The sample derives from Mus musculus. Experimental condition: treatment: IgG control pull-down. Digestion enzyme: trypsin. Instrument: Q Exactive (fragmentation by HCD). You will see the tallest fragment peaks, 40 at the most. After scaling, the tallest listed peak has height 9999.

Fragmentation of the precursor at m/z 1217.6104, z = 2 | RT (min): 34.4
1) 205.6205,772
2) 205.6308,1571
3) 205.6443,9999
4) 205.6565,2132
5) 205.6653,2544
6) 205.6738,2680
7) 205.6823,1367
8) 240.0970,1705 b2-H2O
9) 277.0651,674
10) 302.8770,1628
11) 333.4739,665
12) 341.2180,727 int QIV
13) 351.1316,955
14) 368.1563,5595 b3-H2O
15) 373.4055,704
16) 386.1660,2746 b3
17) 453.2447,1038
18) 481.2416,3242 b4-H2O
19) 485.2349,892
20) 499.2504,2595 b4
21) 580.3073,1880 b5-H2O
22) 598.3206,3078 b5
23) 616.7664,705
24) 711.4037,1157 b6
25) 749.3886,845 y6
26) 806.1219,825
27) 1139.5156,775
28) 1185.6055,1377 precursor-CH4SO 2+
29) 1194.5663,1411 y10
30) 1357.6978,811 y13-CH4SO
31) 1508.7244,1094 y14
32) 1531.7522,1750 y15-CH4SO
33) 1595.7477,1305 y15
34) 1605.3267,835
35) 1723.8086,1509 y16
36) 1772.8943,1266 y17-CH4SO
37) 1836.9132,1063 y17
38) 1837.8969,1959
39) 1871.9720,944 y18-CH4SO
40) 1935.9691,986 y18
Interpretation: EQQIVIQSSGGLSKDDIENM[+15.9949]VK (prob. 90%)
Mods: oxidation on M20
Chemical formula: C101H172N28O39S
Theoretical neutral mass: 2433.2057 Da
Protein match: Stress-70 protein, mitochondrial (Hspa9, P38647)
Protein positions: 542-563
Protein's organism: Mus musculus
Order not fixed by the main ion series: E1-Q3, S9-L12, S13-D16, I17-K22